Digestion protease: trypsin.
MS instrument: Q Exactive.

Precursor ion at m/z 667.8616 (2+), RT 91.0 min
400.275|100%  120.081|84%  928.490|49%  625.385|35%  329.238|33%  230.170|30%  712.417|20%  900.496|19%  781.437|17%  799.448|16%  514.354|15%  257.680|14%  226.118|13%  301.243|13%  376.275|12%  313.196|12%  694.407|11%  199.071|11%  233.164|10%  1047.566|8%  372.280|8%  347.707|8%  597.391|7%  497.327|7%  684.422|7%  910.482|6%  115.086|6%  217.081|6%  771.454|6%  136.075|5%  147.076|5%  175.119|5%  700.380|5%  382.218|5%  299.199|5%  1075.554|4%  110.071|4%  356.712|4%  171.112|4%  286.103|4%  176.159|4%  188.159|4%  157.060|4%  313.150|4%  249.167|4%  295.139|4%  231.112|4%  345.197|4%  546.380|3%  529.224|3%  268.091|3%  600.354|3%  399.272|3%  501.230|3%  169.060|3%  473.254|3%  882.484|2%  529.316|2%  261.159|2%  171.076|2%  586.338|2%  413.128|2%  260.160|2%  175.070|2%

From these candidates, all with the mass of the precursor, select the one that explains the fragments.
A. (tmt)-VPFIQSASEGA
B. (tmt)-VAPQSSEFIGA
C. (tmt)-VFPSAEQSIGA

(tmt)-VAPQSSEFIGA (B).

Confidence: very strong
Annotated peaks: 120.081 (Imm-F); 147.076 (y2); 157.060 (int. SS-18); 171.112 (int. IG); 175.070 (int. SS); 199.071 (int. SE-18); 217.081 (int. SE); 226.118 (int. PQ); 230.170 (intact tag); 233.164 (int. FI-28); 260.160 (y3); 261.159 (int. FI); 295.139 (int. PQS-18); 301.243 (a1); 313.150 (int. PQS); 329.238 (b1); 372.280 (a2); 400.275 (b2); 497.327 (b3); 529.224 (int. PQSSE); 597.391 (a4); 625.385 (b4); 684.422 (a5); 694.407 (b5-18); 712.417 (b5); 771.454 (a6); 781.437 (b6-18); 799.448 (b6); 900.496 (a7); 910.482 (b7-18); 928.490 (b7); 1047.566 (a8); 1075.554 (b8)